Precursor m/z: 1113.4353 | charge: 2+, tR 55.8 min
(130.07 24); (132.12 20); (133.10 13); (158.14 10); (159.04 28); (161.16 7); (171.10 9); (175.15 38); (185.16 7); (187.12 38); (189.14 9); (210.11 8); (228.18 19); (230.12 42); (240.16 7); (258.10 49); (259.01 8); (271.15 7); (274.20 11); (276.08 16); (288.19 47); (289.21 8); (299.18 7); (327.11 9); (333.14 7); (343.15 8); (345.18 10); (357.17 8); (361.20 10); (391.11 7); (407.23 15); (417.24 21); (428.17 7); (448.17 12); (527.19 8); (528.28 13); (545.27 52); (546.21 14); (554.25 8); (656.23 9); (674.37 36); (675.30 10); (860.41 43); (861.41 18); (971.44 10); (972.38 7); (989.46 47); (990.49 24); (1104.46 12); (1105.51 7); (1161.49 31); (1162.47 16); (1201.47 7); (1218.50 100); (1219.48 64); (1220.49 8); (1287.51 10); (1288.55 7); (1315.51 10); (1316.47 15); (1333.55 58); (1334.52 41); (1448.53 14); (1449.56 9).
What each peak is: 158.14 -> y1-NH3, 159.04 -> imm W, 175.15 -> y1, 230.12 -> a2, 240.16 -> b2-H2O, 258.10 -> b2, 271.15 -> y2-NH3, 288.19 -> y2, 327.11 -> b3-H2O, 345.18 -> b3, 417.24 -> y3, 428.17 -> b4-H2O, 527.19 -> y4-H2O, 528.28 -> y4-NH3, 545.27 -> y4, 546.21 -> y4 13C, 656.23 -> y5-H2O, 674.37 -> y5, 675.30 -> y5 13C, 860.41 -> y6, 861.41 -> y6 13C, 971.44 -> y7-H2O, 989.46 -> y7, 990.49 -> y7 13C, 1104.46 -> y8, 1105.51 -> y8 13C, 1161.49 -> y9, 1162.47 -> y9 13C, 1201.47 -> y10-NH3, 1218.50 -> y10, 1219.48 -> y10 13C, 1315.51 -> y11-H2O, 1316.47 -> y11-NH3, 1333.55 -> y11, 1334.52 -> y11 13C, 1448.53 -> y12, 1449.56 -> y12 13C
Suggested sequence: AWSTGDC[Carbamidomethyl]DN[Deamidated]GGDEWEQEIR
Confidence: 99%
Chemical formula: C91H128N26O38S | Calculated mass: 2224.8604 Da | Precursor mass error: -1.9 ppm | Source protein: Serine/threonine-protein phosphatase CPPED1 (CPPED1, Q9BRF8) | Position in protein: 48-66 | Order not shown by the fragments: A1-W2, T4-C7

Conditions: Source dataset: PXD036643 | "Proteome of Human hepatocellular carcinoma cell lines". Source organism: Homo sapiens. Sample conditions: run type: fraction series; strain: HCCLM3; material: cultured cells; health: hepatocellular carcinoma; medium: DMEM with 10% fetal bovine serum; extract: whole-cell lysate tryptic peptides, high-pH reversed-phase fractionated; fraction: 1. enzyme=trypsin. How were the spectra acquired? On Q Exactive HF, using HCD. The fragment scans are low resolution (about ±0.5 m/z).